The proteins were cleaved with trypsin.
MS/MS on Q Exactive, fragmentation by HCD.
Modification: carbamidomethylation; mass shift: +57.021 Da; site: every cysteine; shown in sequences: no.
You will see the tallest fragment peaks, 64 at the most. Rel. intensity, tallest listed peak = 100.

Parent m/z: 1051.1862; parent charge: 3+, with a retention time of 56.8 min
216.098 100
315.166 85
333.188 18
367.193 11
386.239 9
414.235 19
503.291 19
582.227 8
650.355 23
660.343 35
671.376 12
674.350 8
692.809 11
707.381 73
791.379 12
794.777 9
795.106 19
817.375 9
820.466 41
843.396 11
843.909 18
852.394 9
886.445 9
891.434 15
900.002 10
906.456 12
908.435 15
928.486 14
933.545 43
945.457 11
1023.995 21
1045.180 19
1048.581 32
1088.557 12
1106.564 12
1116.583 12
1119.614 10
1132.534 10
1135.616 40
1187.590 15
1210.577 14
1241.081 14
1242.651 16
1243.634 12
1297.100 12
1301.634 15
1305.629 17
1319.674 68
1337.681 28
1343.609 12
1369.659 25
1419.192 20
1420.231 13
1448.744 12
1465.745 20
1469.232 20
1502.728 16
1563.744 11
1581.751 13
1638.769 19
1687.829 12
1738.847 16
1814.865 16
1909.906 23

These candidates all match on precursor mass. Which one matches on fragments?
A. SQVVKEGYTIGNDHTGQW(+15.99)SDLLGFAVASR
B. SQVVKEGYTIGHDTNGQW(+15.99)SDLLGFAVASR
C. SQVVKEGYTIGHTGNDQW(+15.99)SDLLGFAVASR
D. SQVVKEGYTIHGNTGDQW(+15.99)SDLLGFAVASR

Candidate D: SQVVKEGYTIHGNTGDQW(+15.99)SDLLGFAVASR.

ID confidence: 90%
Marked peaks: 216.098 is b2+ | 315.166 is b3+ | 333.188 is y3+ | 386.239 is a4+ | 414.235 is b4+ | 503.291 is y5+ | 650.355 is y6+ | 660.343 is y12-H2O++ | 671.376 is b6+ | 707.381 is y7+ | 820.466 is y8+ | 843.909 is b16++ | 933.545 is y9+ | 1023.995 is y19++ | 1045.180 is precursor-H2O+++ | 1048.581 is y10+ | 1088.557 is b10-NH3+ | 1135.616 is y11+ | 1241.081 is y23++ | 1242.651 is b11+ | 1297.100 is y24-NH3++ | 1305.629 is y24++ | 1319.674 is y12-H2O+ | 1337.681 is y12+ | 1369.659 is y25++ | 1419.192 is y26++ | 1465.745 is y13+ | 1563.744 is y14-NH3+ | 1738.847 is y16+ | 1814.865 is b17+ | 1909.906 is y18+